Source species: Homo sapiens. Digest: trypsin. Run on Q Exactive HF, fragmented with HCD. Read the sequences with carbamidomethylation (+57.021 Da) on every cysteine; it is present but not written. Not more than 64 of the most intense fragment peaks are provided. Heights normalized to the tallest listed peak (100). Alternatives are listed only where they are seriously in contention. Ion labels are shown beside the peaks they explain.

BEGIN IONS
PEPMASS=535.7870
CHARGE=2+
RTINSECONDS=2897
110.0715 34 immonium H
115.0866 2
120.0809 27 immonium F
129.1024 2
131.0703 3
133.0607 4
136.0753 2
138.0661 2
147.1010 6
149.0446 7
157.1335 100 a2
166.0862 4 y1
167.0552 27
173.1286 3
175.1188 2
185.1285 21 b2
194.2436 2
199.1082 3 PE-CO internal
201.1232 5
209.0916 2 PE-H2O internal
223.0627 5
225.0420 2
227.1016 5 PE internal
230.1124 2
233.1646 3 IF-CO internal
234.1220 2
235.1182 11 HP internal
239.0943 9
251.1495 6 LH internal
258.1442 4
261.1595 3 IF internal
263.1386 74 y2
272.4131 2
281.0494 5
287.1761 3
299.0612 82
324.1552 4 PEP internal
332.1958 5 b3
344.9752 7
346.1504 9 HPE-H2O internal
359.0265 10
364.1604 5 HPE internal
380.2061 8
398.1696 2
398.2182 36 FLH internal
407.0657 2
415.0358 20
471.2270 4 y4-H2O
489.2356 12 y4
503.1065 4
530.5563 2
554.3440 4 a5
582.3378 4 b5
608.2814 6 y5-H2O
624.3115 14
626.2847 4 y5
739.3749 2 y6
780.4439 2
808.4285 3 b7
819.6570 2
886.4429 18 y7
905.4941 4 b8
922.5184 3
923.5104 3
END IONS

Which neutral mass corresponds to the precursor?
Taking the proton mass 1.00728 off the m/z and then multiplying by 2 gives 1069.559 Da.

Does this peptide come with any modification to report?
No.

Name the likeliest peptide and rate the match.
{"AIFLHPEPF": "99%"}

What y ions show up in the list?
y1, y2, y4, y5, y6 and y7.

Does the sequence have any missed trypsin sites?
No site was missed.

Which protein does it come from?
Long-chain-fatty-acid--CoA ligase 5 (ACSL5, Q9ULC5), residues 640 to 648 (not unique: other genes encoding it, 1).

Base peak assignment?
Ion a2 is the peak at m/z 157.1335: the first 2 residues (AI), charge 1+, minus CO.